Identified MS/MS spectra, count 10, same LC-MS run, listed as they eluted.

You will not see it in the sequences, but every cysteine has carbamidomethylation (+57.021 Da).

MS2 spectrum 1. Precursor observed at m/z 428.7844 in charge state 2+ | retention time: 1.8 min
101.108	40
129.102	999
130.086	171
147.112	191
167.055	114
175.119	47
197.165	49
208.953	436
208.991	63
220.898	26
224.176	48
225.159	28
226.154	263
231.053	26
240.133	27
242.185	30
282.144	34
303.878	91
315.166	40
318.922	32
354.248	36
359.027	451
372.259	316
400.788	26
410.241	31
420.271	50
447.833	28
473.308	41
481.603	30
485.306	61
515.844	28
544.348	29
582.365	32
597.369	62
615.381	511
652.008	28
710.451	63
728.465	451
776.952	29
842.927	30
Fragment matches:
m/z 147.112: y1+
m/z 372.259: y3+
m/z 473.308: y4+
m/z 544.348: y5+
m/z 615.381: y6+
m/z 728.465: y7+
m/z 242.185: b2+
m/z 485.306: b5+
m/z 582.365: b6+
m/z 710.451: b7+
m/z 129.102: y1-H2O+
m/z 130.086: y1-NH3+
m/z 354.248: y3-H2O+
m/z 597.369: y6-H2O+
m/z 224.176: b2-H2O+
m/z 225.159: b2-NH3+
m/z 101.108: a1+
m/z 420.271: precursor-NH3++
m/z 226.154: internal-PK
Candidate: KLAATPKK [0.99]
Elemental formula: C39H73N11O10
Monoisotopic mass: 855.5542 Da
Precursor mass error: +0.1 ppm
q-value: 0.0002
Protein's organism: Homo sapiens
Measured neutral mass: 855.554 Da

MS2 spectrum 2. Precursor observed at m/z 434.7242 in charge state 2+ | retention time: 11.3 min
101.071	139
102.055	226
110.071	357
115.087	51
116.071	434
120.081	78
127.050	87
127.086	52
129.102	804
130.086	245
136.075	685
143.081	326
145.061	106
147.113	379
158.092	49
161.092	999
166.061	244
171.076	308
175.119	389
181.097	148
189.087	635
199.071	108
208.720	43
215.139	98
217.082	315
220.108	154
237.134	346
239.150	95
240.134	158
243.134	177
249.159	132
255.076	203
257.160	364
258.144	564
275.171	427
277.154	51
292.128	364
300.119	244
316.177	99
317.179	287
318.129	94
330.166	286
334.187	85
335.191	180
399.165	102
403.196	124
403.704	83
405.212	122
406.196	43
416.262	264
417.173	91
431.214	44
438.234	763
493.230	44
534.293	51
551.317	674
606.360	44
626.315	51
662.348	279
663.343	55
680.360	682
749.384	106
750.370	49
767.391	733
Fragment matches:
m/z 147.113: y1+
m/z 275.171: y2+
m/z 438.234: y3+
m/z 551.317: y4+
m/z 680.360: y5+
m/z 767.391: y6+
m/z 189.087: b2+
m/z 318.129: b3+
m/z 431.214: b4+
m/z 129.102: y1-H2O+
m/z 130.086: y1-NH3+
m/z 257.160: y2-H2O+
m/z 258.144: y2-NH3+
m/z 534.293: y4-NH3+
m/z 662.348: y5-H2O+
m/z 749.384: y6-H2O+
m/z 750.370: y6-NH3+
m/z 171.076: b2-H2O+
m/z 300.119: b3-H2O+
m/z 161.092: a2+
m/z 199.071: internal-SE-H2O
m/z 215.139: internal-EL-CO
m/z 217.082: internal-SE
m/z 243.134: internal-EL
m/z 249.159: internal-LY-CO
m/z 277.154: internal-LY
m/z 292.128: internal-YQ
m/z 330.166: internal-SEL
m/z 405.212: internal-LYQ
m/z 406.196: internal-ELY
m/z 493.230: internal-SELY
m/z 101.071: imm Q
m/z 102.055: imm E
m/z 136.075: imm Y
Candidate: TSELYQK [0.99]
Elemental formula: C38H61N9O14
Monoisotopic mass: 867.4338 Da
Precursor mass error: +0.1 ppm
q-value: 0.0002
Protein's organism: Homo sapiens
Measured neutral mass: 867.434 Da

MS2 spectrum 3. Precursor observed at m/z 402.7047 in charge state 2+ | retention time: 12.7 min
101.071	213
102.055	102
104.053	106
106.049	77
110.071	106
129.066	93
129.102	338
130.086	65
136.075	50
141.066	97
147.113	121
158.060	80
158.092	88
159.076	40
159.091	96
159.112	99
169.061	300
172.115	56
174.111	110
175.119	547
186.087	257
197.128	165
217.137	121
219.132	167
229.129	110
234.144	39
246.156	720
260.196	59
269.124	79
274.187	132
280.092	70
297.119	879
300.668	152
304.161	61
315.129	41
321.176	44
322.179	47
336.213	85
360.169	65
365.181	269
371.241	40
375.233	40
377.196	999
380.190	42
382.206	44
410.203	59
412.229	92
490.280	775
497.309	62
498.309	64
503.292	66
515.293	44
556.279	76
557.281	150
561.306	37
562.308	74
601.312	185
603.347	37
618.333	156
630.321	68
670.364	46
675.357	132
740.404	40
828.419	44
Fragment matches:
m/z 175.119: y1+
m/z 246.156: y2+
m/z 377.196: y3+
m/z 490.280: y4+
m/z 618.333: y5+
m/z 675.357: y6+
m/z 315.129: b3+
m/z 158.092: y1-NH3+
m/z 229.129: y2-NH3+
m/z 360.169: y3-NH3+
m/z 601.312: y5-NH3+
m/z 169.061: b2-H2O+
m/z 297.119: b3-H2O+
m/z 410.203: b4-H2O+
m/z 102.055: a1+
m/z 159.076: a2+
m/z 186.087: internal-GQ
m/z 101.071: imm Q
m/z 104.053: imm M
Candidate: EGQLMAR [0.99]
Elemental formula: C32H57N11O11S
Monoisotopic mass: 803.3960 Da
Precursor mass error: -1.4 ppm
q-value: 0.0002
Protein's organism: Homo sapiens
Measured neutral mass: 803.395 Da

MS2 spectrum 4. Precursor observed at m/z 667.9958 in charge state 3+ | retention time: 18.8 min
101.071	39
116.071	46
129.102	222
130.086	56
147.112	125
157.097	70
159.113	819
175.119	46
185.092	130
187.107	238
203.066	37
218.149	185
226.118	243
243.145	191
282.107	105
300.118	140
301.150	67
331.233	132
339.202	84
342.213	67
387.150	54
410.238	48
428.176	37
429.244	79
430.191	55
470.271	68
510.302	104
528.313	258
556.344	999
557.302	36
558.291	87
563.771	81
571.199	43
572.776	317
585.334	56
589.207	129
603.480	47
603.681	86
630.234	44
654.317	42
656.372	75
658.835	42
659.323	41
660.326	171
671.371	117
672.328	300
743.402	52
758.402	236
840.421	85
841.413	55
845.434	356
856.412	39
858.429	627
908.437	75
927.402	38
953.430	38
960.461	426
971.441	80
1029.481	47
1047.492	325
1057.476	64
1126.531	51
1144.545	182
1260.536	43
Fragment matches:
m/z 147.112: y1+
m/z 218.149: y2+
m/z 331.233: y3+
m/z 556.344: y5+
m/z 671.371: y6+
m/z 758.402: y7+
m/z 845.434: y8+
m/z 960.461: y9+
m/z 1047.492: y10+
m/z 1144.545: y11+
m/z 572.776: y11++
m/z 908.437: y18++
m/z 187.107: b2+
m/z 301.150: b3+
m/z 429.244: b4+
m/z 528.313: b5+
m/z 585.334: b6+
m/z 656.372: b7+
m/z 743.402: b8+
m/z 858.429: b9+
m/z 129.102: y1-H2O+
m/z 130.086: y1-NH3+
m/z 1029.481: y10-H2O+
m/z 1126.531: y11-H2O+
m/z 563.771: y11-H2O++
m/z 510.302: b5-H2O+
m/z 840.421: b9-H2O+
m/z 159.113: a2+
m/z 157.097: internal-VG
m/z 185.092: internal-PS
m/z 203.066: internal-SD
m/z 226.118: internal-PQ
m/z 243.145: internal-NK
m/z 282.107: internal-SDP-H2O
m/z 300.118: internal-SDP
m/z 339.202: internal-PQI
m/z 342.213: internal-VNK
m/z 387.150: internal-SDPS
m/z 410.238: internal-PQIA
m/z 428.176: internal-SDPQ
m/z 589.207: internal-PSDSSD
m/z 101.071: imm Q
Candidate: SVNKVGASDPSDSSDPQIAK [0.99]
Elemental formula: C82H136N24O34
Monoisotopic mass: 2000.9651 Da
Precursor mass error: +0.2 ppm
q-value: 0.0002
Protein's organism: Homo sapiens
Measured neutral mass: 2000.966 Da

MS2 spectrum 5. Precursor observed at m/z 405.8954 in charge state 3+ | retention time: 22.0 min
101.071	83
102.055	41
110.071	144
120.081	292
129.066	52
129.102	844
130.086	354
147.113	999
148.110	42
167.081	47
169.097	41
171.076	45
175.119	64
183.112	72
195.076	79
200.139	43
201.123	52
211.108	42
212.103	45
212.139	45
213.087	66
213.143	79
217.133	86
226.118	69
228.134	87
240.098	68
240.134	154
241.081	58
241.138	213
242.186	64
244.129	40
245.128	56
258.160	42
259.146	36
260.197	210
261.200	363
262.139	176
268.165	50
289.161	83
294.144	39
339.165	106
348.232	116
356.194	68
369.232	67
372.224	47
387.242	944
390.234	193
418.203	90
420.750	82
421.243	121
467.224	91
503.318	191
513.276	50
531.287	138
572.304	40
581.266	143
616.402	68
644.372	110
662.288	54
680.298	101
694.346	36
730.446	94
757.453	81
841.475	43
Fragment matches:
m/z 175.119: y1+
m/z 289.161: y2+
m/z 418.203: y3+
m/z 531.287: y4+
m/z 644.372: y5+
m/z 757.453: y6+
m/z 572.304: b5+
m/z 513.276: y4-H2O+
m/z 102.055: imm E
Candidate: TDNKLLLENR [0.90]
Elemental formula: C51H90N16O18
Monoisotopic mass: 1214.6619 Da
Precursor mass error: +2.0 ppm
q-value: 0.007
Protein's organism: Homo sapiens
Measured neutral mass: 1214.664 Da
Further peaks fit a co-eluting peptide: QEVQNLIKDK/3 at m/z 405.56, with y1+ 147.113, y2+ 262.139, y3+ 390.234, y4+ 503.318, y5+ 616.402, y6+ 730.446

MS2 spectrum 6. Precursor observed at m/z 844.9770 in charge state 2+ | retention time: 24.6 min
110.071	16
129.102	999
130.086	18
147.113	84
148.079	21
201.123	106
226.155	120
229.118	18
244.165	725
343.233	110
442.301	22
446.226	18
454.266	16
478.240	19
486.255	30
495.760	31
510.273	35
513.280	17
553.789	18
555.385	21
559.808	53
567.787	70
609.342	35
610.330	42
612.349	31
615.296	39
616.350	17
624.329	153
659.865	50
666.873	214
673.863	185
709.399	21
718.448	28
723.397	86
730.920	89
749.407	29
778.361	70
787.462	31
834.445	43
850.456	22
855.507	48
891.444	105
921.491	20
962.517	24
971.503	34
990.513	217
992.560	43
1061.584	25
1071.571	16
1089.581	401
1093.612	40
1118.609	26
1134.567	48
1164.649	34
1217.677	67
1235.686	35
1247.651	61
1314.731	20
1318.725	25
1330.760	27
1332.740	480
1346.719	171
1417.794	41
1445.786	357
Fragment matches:
m/z 147.113: y1+
m/z 244.165: y2+
m/z 343.233: y3+
m/z 442.301: y4+
m/z 555.385: y5+
m/z 718.448: y6+
m/z 855.507: y7+
m/z 992.560: y8+
m/z 1093.612: y9+
m/z 1164.649: y10+
m/z 1235.686: y11+
m/z 1332.740: y12+
m/z 666.873: y12++
m/z 730.920: y13++
m/z 787.462: y14++
m/z 229.118: b2+
m/z 454.266: b4+
m/z 834.445: b8+
m/z 971.503: b9+
m/z 486.255: b9++
m/z 1134.567: b10+
m/z 567.787: b10++
m/z 1247.651: b11+
m/z 624.329: b11++
m/z 1346.719: b12+
m/z 673.863: b12++
m/z 1445.786: b13+
m/z 723.397: b13++
m/z 129.102: y1-H2O+
m/z 130.086: y1-NH3+
m/z 226.155: y2-H2O+
m/z 1217.677: y11-H2O+
m/z 609.342: y11-H2O++
m/z 1314.731: y12-H2O+
m/z 201.123: a2+
m/z 1318.725: a12+
m/z 1417.794: a13+
m/z 478.240: internal-PAATH
m/z 513.280: internal-HYLV
m/z 615.296: internal-PAATHH
m/z 110.071: imm H
Candidate: DIKPAATHHYLVVPK [0.99]
Elemental formula: C79H125N21O20
Monoisotopic mass: 1687.9410 Da
Precursor mass error: -0.9 ppm
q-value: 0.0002
Protein's organism: Homo sapiens
Measured neutral mass: 1687.939 Da

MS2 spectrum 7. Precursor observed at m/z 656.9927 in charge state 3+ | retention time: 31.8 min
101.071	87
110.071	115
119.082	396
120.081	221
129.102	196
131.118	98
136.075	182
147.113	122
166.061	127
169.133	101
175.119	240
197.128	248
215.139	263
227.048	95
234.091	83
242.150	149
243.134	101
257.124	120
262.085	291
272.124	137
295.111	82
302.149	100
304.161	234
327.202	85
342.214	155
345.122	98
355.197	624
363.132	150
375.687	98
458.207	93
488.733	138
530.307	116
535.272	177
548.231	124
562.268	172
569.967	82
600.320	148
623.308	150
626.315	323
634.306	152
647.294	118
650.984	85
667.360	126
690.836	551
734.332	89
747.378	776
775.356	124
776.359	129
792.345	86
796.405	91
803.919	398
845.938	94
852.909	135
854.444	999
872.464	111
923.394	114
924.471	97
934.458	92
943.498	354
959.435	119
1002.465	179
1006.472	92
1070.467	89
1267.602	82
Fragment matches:
m/z 175.119: y1+
m/z 375.687: y6++
m/z 488.733: y8++
m/z 562.268: y9++
m/z 626.315: y10++
m/z 690.836: y11++
m/z 747.378: y12++
m/z 803.919: y13++
m/z 854.444: y14++
m/z 569.967: y14+++
m/z 934.458: y15++
m/z 623.308: y15+++
m/z 262.085: b2+
m/z 363.132: b3+
m/z 959.435: y8-NH3+
m/z 845.938: y14-NH3++
m/z 345.122: b3-H2O+
m/z 458.207: b4-H2O+
m/z 234.091: a2+
m/z 650.984: precursor-H2O+++
m/z 197.128: internal-TL-H2O
m/z 215.139: internal-TL
m/z 243.134: internal-LE
m/z 120.081: imm F
Candidate: TCTLLEKFPETTGCRR [0.99]
Elemental formula: C82H137N25O27S2
Monoisotopic mass: 1967.9557 Da
Precursor mass error: +0.3 ppm
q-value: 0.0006
Protein's organism: Homo sapiens
Measured neutral mass: 1967.956 Da

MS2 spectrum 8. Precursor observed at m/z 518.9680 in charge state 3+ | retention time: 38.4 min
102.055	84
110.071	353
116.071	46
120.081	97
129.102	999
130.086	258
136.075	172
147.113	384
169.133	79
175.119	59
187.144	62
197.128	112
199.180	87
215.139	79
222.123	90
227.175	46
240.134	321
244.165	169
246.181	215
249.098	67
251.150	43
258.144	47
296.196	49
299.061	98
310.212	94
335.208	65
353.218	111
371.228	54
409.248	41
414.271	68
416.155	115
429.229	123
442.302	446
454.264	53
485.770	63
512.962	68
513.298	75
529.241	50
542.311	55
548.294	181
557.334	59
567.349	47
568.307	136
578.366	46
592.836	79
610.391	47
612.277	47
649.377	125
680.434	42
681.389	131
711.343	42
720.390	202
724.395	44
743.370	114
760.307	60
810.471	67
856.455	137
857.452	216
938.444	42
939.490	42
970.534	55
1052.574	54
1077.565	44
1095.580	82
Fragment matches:
m/z 147.113: y1+
m/z 246.181: y2+
m/z 442.302: y4+
m/z 557.334: y5+
m/z 720.390: y6+
m/z 857.452: y7+
m/z 429.229: y7++
m/z 970.534: y8+
m/z 485.770: y8++
m/z 542.311: y9++
m/z 592.836: y10++
m/z 649.377: y11++
m/z 258.144: b2+
m/z 371.228: b3+
m/z 129.102: y1-H2O+
m/z 130.086: y1-NH3+
m/z 240.134: b2-H2O+
m/z 353.218: b3-H2O+
m/z 454.264: b4-H2O+
m/z 567.349: b5-H2O+
m/z 680.434: b6-H2O+
m/z 409.248: b7-H2O++
m/z 1095.580: b9-H2O+
m/z 548.294: b9-H2O++
m/z 102.055: a1+
m/z 512.962: precursor-H2O+++
m/z 169.133: internal-PV-CO
m/z 187.144: internal-LT-CO
m/z 197.128: internal-PV
m/z 199.180: internal-LL-CO
m/z 215.139: internal-LT
m/z 227.175: internal-LL
m/z 251.150: internal-LH
m/z 296.196: internal-PVV
m/z 416.155: internal-HYD
m/z 529.241: internal-LHYD
m/z 110.071: imm H
m/z 136.075: imm Y
m/z 513.298: precursor-H2O+++ iso1
Candidate: EKLTLLHYDPVVK [0.99]
Elemental formula: C73H119N17O20
Monoisotopic mass: 1553.8817 Da
Precursor mass error: +0.3 ppm
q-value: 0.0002
Protein's organism: Homo sapiens
Measured neutral mass: 1553.882 Da

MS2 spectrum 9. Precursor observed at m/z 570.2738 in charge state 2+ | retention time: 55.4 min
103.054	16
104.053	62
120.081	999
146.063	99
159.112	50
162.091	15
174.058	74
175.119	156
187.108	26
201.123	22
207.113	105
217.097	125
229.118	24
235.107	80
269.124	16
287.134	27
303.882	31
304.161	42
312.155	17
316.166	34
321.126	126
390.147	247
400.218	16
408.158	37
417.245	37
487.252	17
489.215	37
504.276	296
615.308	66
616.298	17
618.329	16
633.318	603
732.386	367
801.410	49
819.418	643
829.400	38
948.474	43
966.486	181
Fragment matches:
m/z 175.119: y1+
m/z 304.161: y2+
m/z 417.245: y3+
m/z 504.276: y4+
m/z 633.318: y5+
m/z 732.386: y6+
m/z 819.418: y7+
m/z 966.486: y8+
m/z 174.058: b1+
m/z 321.126: b2+
m/z 408.158: b3+
m/z 287.134: y2-NH3+
m/z 400.218: y3-NH3+
m/z 487.252: y4-NH3+
m/z 615.308: y5-H2O+
m/z 616.298: y5-NH3+
m/z 801.410: y7-H2O+
m/z 948.474: y8-H2O+
m/z 390.147: b3-H2O+
m/z 489.215: b4-H2O+
m/z 146.063: a1+
m/z 159.112: internal-SV-CO
m/z 187.108: internal-SV
m/z 201.123: internal-SL
m/z 207.113: internal-FS-CO
m/z 217.097: internal-FS-H2O
m/z 229.118: internal-VE
m/z 235.107: internal-FS
m/z 104.053: imm M
m/z 120.081: imm F
Candidate: (ac)-MFSVESLER [0.99]
Elemental formula: C49H78N12O17S
Monoisotopic mass: 1138.5329 Da
Precursor mass error: +0.2 ppm
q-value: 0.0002
Protein's organism: Homo sapiens
Measured neutral mass: 1138.533 Da

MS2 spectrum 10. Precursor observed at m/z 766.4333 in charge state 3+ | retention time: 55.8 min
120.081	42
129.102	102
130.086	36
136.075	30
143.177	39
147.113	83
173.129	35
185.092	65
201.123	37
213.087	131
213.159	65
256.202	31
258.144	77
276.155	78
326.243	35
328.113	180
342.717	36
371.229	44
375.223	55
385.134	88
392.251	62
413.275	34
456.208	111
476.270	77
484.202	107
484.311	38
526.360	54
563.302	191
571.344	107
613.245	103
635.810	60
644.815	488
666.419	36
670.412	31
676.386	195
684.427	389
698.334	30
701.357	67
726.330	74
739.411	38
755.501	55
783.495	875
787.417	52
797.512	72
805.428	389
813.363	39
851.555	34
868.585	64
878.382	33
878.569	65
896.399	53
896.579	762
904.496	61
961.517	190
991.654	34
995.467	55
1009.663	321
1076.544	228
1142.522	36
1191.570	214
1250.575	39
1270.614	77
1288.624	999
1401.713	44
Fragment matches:
m/z 147.113: y1+
m/z 276.155: y2+
m/z 375.223: y3+
m/z 476.270: y4+
m/z 563.302: y5+
m/z 676.386: y6+
m/z 805.428: y7+
m/z 904.496: y8+
m/z 961.517: y9+
m/z 1076.544: y10+
m/z 1191.570: y11+
m/z 1288.624: y12+
m/z 644.815: y12++
m/z 1401.713: y13+
m/z 701.357: y13++
m/z 258.144: b2+
m/z 371.229: b3+
m/z 571.344: b5+
m/z 684.427: b6+
m/z 342.717: b6++
m/z 783.495: b7+
m/z 392.251: b7++
m/z 896.579: b8+
m/z 1009.663: b9+
m/z 129.102: y1-H2O+
m/z 130.086: y1-NH3+
m/z 787.417: y7-H2O+
m/z 1270.614: y12-H2O+
m/z 635.810: y12-H2O++
m/z 666.419: b6-H2O+
m/z 878.569: b8-H2O+
m/z 991.654: b9-H2O+
m/z 755.501: a7+
m/z 868.585: a8+
m/z 173.129: internal-LS-CO
m/z 185.092: internal-PD-CO
m/z 201.123: internal-LS
m/z 213.087: internal-PD
m/z 213.159: internal-LV
m/z 326.243: internal-LLV
m/z 328.113: internal-PDD
m/z 385.134: internal-PDDG
m/z 413.275: internal-SLLV
m/z 484.202: internal-PDDGV
m/z 613.245: internal-PDDGVE
Candidate: KELSLLVLLPDDGVELSTVEK [0.99]
Elemental formula: C103H177N23O35
Monoisotopic mass: 2296.2777 Da
Precursor mass error: +0.1 ppm
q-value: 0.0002
Protein's organism: Homo sapiens
Measured neutral mass: 2296.278 Da

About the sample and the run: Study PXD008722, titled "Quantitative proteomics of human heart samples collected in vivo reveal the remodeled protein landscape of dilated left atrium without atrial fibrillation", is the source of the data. In terms of species, the sample is from Homo sapiens. Conditions of this sample: material: right atrium biopsy; clinical group: mitral valve regurgitation; fraction: 11. Protease used: trypsin. Measured on Q Exactive (HCD).